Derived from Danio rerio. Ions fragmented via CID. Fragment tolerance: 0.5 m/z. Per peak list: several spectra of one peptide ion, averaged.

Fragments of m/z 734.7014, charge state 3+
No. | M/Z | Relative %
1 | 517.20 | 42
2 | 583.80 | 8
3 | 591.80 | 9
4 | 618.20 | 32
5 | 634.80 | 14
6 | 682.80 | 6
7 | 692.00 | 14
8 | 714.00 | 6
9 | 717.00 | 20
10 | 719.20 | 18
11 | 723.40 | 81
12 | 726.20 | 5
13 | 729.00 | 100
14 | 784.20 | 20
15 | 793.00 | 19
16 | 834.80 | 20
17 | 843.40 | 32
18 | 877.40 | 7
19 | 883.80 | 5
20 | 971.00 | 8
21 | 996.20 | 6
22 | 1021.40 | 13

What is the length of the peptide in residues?
23 residues in total.

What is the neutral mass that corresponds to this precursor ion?
A neutral mass of 2201.082 Da follows from (m/z − 1.00728) × 3.

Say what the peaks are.
517.20	y5
591.80	b12^2+
618.20	y6
634.80	b13^2+
682.80	b15-18^2+
692.00	b15^2+ or y21^3+
717.00	y15^2+
719.20	y7
729.00	precursor-18^3+
793.00	b17^2+
834.80	b18-17^2+ or b18-18^2+
843.40	b18^2+
877.40	y9
971.00	b21^2+
1021.40	y11

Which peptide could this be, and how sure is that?
1. GAAHTANFLLNASGGTTTPASSR | 99%

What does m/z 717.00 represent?
m/z 717.00 corresponds to y15^2+, i.e. the last 15 residues (LLNASGGTTTPASSR), charge 2+.